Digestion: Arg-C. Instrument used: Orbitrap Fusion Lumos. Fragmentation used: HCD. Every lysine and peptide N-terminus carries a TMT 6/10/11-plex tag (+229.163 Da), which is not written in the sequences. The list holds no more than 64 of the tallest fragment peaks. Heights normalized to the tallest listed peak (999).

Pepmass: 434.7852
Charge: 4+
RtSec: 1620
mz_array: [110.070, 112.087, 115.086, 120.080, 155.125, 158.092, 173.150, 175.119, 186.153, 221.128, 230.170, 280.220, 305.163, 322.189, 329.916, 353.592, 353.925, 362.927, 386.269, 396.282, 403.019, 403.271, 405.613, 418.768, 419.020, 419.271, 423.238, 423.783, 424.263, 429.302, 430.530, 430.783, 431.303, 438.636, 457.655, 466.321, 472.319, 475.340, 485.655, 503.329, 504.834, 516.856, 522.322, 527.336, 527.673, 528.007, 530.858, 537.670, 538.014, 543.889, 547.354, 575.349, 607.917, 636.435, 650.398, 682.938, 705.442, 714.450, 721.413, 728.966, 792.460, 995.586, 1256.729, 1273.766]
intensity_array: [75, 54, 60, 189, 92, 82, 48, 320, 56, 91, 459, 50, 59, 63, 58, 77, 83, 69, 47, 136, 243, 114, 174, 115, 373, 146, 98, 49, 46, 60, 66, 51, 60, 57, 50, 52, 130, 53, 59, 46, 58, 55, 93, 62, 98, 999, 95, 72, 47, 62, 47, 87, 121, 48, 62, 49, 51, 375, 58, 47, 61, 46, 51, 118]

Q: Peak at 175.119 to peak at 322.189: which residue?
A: Measured gap 147.070 versus residue mass 147.068: a match to phenylalanine (F).

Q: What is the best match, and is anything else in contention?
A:
#1 KKAAQVTFR (prob. 0.99)

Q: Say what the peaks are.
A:
imm. R-NH3	112.087
imm. F	120.080
y1-NH3	158.092
y1	175.119
intact tag	230.170
y2-NH3	305.163
y2	322.189
b4+++	362.927
b5+++	405.613
y3	423.238
parent-NH3++++	430.530
parent-NH3++++ M+1	430.783
b6+++	438.636
b7+++	472.319
b4++	543.889
y8++	575.349
b5++	607.917